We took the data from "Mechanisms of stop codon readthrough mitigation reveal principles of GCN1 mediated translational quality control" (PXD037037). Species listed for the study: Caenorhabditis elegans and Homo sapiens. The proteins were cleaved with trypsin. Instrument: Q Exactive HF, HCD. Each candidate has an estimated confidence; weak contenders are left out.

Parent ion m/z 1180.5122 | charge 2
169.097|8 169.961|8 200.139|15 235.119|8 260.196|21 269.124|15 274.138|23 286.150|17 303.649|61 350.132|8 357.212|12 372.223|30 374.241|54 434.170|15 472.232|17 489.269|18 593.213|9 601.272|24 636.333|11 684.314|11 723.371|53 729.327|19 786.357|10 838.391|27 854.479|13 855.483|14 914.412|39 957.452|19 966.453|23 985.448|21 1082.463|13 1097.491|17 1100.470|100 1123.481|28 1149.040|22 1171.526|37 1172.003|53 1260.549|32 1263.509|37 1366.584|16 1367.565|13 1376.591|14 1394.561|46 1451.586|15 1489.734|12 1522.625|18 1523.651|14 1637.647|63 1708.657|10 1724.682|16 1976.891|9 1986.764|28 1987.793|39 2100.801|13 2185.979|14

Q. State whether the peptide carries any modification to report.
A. No, nothing to report.

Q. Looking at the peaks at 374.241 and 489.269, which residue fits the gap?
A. The match is aspartate (D): gap 115.028, residue mass 115.027.

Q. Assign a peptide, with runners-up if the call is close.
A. {"ERWEQGQADYMGADSFDNIK": "high, 99%"}

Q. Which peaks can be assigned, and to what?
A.
* 260.196 = y2
* 269.124 = b2-17
* 286.150 = b2
* 350.132 = internal ADY
* 357.212 = y3-17
* 374.241 = y3
* 472.232 = b3
* 489.269 = y4
* 601.272 = b4
* 636.333 = y5
* 723.371 = y6
* 729.327 = b5
* 786.357 = b6
* 838.391 = y7
* 914.412 = b7
* 957.452 = a8
* 966.453 = y9
* 985.448 = b8
* 1082.463 = b9-18
* 1097.491 = y10
* 1100.470 = b9
* 1171.526 = precursor-18^2
* 1172.003 = precursor-17^2
* 1260.549 = y11
* 1366.584 = a11
* 1376.591 = b11-18
* 1394.561 = b11
* 1451.586 = b12
* 1522.625 = b13
* 1637.647 = b14
* 1724.682 = b15
* 1986.764 = b17
* 2100.801 = b18

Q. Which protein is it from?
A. Glycogenin-1 (GYG1, P46976, Homo sapiens), residues 323 to 342.

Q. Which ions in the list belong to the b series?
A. b2, b3, b4, b5, b6, b7, b8, b9, b11, b12, b13, b14, b15, b17 and b18.

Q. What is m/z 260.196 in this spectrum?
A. The annotation at m/z 260.196 is y2, which stands for the last 2 residues (IK), charge 1+.

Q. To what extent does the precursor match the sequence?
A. Theory gives m/z 1180.5160; the error is then -3.3 ppm.